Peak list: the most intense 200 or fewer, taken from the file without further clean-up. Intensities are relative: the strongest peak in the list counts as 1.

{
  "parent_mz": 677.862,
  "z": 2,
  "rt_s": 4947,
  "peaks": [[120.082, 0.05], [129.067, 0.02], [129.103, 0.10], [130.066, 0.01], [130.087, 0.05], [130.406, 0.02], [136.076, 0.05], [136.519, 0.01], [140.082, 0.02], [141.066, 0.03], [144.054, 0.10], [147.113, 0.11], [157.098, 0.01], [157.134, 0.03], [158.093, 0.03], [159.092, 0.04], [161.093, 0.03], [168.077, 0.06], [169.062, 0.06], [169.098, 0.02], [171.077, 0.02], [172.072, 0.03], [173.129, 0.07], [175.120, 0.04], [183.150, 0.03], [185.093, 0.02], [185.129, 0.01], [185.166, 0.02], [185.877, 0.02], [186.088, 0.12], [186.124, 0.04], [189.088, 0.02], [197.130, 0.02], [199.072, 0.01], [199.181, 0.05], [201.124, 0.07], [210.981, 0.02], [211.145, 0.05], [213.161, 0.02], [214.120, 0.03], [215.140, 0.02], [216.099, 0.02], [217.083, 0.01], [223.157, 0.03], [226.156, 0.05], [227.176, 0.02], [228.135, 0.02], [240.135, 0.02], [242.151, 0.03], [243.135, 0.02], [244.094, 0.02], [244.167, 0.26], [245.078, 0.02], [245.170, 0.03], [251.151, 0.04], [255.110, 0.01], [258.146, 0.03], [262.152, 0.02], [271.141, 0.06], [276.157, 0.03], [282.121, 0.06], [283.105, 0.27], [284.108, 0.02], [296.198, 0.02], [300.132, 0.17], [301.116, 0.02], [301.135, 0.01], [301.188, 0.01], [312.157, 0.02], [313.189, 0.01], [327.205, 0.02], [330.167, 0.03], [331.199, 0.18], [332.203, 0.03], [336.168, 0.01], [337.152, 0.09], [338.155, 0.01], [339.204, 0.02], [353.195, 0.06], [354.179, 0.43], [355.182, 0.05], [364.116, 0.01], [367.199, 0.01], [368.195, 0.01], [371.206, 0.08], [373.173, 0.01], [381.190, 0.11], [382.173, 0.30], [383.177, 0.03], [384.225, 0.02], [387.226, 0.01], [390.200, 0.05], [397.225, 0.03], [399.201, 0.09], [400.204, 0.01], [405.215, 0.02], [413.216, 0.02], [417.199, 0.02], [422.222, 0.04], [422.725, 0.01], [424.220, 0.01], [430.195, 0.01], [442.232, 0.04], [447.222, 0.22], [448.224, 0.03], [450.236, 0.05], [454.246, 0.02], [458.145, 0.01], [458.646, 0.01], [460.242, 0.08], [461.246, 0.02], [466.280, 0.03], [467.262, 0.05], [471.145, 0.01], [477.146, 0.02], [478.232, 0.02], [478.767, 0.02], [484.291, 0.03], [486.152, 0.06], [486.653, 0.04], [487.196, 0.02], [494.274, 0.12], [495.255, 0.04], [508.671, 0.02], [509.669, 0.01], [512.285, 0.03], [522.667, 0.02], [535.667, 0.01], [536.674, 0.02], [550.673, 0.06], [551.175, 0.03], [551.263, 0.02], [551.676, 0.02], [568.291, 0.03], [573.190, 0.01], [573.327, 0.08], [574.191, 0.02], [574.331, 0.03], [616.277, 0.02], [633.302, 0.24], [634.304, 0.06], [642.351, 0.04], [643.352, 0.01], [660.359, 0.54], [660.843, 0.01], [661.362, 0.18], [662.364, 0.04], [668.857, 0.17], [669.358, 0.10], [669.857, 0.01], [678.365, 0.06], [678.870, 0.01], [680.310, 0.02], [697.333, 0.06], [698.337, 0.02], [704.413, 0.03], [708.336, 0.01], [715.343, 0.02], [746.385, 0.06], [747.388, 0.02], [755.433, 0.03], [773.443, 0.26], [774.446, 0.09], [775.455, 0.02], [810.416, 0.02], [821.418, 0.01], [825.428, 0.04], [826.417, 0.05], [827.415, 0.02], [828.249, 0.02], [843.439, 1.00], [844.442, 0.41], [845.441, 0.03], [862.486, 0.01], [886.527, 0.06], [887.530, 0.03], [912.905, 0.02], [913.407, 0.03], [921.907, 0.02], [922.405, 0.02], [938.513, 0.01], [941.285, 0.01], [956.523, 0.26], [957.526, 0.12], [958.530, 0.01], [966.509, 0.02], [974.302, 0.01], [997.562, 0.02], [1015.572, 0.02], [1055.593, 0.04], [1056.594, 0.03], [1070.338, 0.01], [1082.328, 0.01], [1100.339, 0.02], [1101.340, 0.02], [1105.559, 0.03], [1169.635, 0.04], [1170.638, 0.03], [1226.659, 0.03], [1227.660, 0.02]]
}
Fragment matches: y1 +K 147.113, y2 +E 276.157, y3 +N 390.200, y4 +G 447.222, y5 +W 633.302, y6 +L 746.385, y7 +P 843.439, y7 2+ 422.222, y8 +L 956.523, y8 2+ 478.767, y9 +V 1055.593, y10 +N 1169.635, y11 +G 1226.659, b2 +QG 186.088, b3 +N 300.132, b4 +V 399.201, b5 +L 512.285, y1-H2O 129.103, y1-NH3 130.087, y2-H2O 258.146, y3-NH3 373.173, y4-NH3 430.195, y5-NH3 616.277, y7-H2O 825.428, y7-NH3 826.417, y7-H2O 2+ 413.216, y8-H2O 938.513, b2-H2O 168.077, b2-NH3 169.062, b3-H2O 282.121, b3-NH3 283.105, b4-H2O 381.190, b4-NH3 382.173, b5-H2O 494.274, b5-NH3 495.255, b7-H2O 704.413, a2 158.093, a4 371.206, a5 484.291, p-H2O 2+ 668.857, internal GN 172.072, internal LP-CO 183.150, internal VL-CO 185.166, internal NV-CO 186.124, internal LP 211.145, internal VL 213.161, internal NV 214.120, internal NE-CO 216.099, internal NE 244.094, internal GNV 271.141, internal GNE 301.116, internal NVL 327.205, internal GNVL 384.225, internal PLW 397.225, internal PLWG 454.246, internal WGNE 487.196, internal PLWGN 568.291, internal PLWGNE 697.333, immonium W 159.092, b3-NH3 isotope 284.108, b3 isotope 301.135, b4-NH3 isotope 383.177, b4 isotope 400.204, y7 2+ isotope 422.725, y4 isotope 448.224, y5 isotope 634.304, p-H2O 2+ isotope 669.358, p-H2O 2+ 2nd isotope 669.857, internal PLWGNE isotope 698.337, y6 isotope 747.388, y7-NH3 isotope 827.415, y7 isotope 844.442, y7 2nd isotope 845.441, y8 isotope 957.526, y8 2nd isotope 958.530, y9 isotope 1056.594, y10 isotope 1170.638, y11 isotope 1227.660
Hits:
1. QGNVLPLWGNEK (prob. 0.99)
Mods: none | Molecular formula: C61H95N17O18 | Calculated mass: 1353.7041 Da | Cleavages seen: 11 of 11 | Protein: Pre-mRNA-splicing factor 38B (PRPF38B, Q5VTL8) | Neutral mass: 1353.709 Da | Residues whose order the peaks leave open: none

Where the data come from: The sample was taken from Homo sapiens. enzyme=trypsin. How were the spectra acquired? On Q Exactive, using HCD.